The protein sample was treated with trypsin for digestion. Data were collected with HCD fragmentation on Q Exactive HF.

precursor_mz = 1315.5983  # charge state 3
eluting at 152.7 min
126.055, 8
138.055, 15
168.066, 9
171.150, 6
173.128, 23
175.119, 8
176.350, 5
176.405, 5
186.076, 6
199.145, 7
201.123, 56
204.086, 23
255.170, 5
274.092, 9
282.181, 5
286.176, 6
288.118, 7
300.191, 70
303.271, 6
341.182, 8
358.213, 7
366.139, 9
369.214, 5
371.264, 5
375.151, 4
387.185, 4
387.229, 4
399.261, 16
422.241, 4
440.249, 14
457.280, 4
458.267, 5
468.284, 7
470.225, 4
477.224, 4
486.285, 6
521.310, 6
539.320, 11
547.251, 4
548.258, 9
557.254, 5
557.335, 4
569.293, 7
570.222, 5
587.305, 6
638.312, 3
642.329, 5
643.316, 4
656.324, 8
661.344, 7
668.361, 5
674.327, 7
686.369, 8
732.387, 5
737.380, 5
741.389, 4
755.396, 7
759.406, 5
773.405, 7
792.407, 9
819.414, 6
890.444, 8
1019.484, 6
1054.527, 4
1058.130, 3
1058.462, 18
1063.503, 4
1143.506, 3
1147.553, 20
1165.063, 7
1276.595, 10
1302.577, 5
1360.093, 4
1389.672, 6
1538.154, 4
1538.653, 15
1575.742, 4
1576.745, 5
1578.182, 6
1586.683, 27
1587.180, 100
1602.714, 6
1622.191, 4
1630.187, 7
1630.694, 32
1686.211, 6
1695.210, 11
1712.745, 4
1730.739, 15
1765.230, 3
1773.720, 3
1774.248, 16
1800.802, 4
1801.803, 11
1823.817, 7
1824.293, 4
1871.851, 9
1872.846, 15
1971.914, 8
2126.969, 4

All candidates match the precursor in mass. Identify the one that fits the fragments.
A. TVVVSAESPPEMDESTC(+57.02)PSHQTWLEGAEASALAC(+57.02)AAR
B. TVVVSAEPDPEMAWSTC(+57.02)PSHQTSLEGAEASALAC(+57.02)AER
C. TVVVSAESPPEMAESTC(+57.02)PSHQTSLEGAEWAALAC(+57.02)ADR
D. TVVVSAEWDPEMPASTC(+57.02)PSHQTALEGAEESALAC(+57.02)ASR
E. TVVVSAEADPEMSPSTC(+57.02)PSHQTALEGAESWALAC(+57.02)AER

It is A, TVVVSAESPPEMDESTC(+57.02)PSHQTWLEGAEASALAC(+57.02)AAR.

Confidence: secure, 99%
Peak labels: {"b(3)": 300.191, "b(2)": 201.123, "y(29)++": 1586.683, "a(2)": 173.128, "y(12)": 1147.553, "b(4)": 399.261, "y(35)++": 1872.846, "b(6)-H2O": 539.320, "y(13)": 1276.595, "y(5)": 548.258, "b(7)": 686.369, "y(9)": 890.444, "y(1)": 175.119, "VV internal": 199.145, "b(8)-H2O": 755.396, "SAE internal": 288.118, "b(5)-H2O": 468.284, "y(6)": 661.344, "y(30)++": 1630.187, "b(8)": 773.405, "VV-CO internal": 171.150, "y(29)-NH3++": 1578.182, "y(8)": 819.414, "y(10)": 1019.484, "y(14)": 1389.672, "b(5)": 486.285, "VVS internal": 286.176, "y(31)-NH3++": 1686.211, "b(7)-H2O": 668.361, "PPEMD internal": 570.222, "b(3)-H2O": 282.181, "y(7)": 732.387, "a(4)": 371.264, "y(15) M+1": 1576.745, "VSAE internal": 387.185, "SAES internal": 375.151, "y(28)++": 1538.154, "y(20)++": 1063.503, "y(4)": 477.224, "y(15)": 1575.742, "b(6)": 557.335, "y(21)++": 1143.506, "y(33)-NH3++": 1765.230}
Probably mixed in: TSNPFLVAAQDSETDYVTTDNLTK (2+, m/z 1315.63): b(5) 547.251, b(7) 759.406, y(7) 792.407, y(16) 1800.802, y(17) 1871.851